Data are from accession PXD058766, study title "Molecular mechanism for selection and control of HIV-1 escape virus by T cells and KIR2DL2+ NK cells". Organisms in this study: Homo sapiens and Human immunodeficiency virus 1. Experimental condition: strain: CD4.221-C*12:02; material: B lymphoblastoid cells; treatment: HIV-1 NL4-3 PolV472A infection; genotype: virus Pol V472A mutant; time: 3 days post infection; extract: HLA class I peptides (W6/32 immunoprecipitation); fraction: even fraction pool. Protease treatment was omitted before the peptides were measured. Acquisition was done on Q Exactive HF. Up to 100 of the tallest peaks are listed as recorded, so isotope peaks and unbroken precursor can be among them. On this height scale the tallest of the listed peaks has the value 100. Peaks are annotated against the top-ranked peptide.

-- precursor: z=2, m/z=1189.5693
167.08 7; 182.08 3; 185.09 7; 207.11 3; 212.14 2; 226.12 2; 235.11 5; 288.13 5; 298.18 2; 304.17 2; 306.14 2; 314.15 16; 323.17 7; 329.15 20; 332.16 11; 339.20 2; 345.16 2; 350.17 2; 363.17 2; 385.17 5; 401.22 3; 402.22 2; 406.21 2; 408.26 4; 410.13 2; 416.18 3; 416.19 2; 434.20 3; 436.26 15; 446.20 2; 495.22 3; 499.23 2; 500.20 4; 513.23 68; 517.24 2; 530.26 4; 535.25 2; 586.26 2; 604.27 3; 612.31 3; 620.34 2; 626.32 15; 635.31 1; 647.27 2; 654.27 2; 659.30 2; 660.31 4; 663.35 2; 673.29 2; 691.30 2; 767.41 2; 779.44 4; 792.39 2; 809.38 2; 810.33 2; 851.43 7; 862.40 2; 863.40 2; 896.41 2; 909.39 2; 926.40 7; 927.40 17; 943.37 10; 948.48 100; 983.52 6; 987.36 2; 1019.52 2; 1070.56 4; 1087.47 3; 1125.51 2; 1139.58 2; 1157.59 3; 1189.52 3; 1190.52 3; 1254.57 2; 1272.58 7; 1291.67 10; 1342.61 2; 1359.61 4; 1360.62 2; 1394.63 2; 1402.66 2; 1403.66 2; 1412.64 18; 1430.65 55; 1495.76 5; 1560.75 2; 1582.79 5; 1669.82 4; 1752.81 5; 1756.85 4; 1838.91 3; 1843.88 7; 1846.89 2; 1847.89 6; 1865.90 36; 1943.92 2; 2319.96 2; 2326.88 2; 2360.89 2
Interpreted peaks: 182.08 y1; 329.15 y2; 416.18 y3; 513.23 y4; 626.32 y5; 851.43 y7; 948.48 y8; 1019.52 y9; 1291.67 y12; 1495.76 y14; 1582.79 y15; 1669.82 y16; 1756.85 y17; 1843.88 y18; 306.14 b3; 363.17 b4; 434.20 b5; 535.25 b6; 1087.47 b12; 1272.58 b14; 1359.61 b15; 1430.65 b16; 1752.81 b19; 1865.90 b20; 495.22 y4-H2O; 288.13 b3-H2O; 345.16 b4-H2O; 416.19 b5-H2O; 517.24 b6-H2O; 604.27 b7-H2O; 691.30 b8-H2O; 1254.57 b14-H2O; 1412.64 b16-H2O; 1847.89 b20-H2O; 406.21 a5; 1402.66 a16; 167.08 internal PS-H2O; 185.09 internal PS; 207.11 internal SF-CO; 226.12 internal PQ; 235.11 internal SF; 298.18 internal LPS; 314.15 internal PSF-H2O; 323.17 internal PPQ; 332.16 internal PSF; 339.20 internal PQL; 436.26 internal PPQL; 620.34 internal PPQLPS; 1360.62 b15 isotope; 1403.66 a16 isotope
Candidates:
- SAFGATSSSSGFGKSAPPQLPSFY (confidence 0.99)
PTMs: none
Molecular formula: C108H156N26O35
From protein: ATP-dependent RNA helicase DDX42 (DDX42, Q86XP3)
Species: Homo sapiens
Observed mass: 2377.124 Da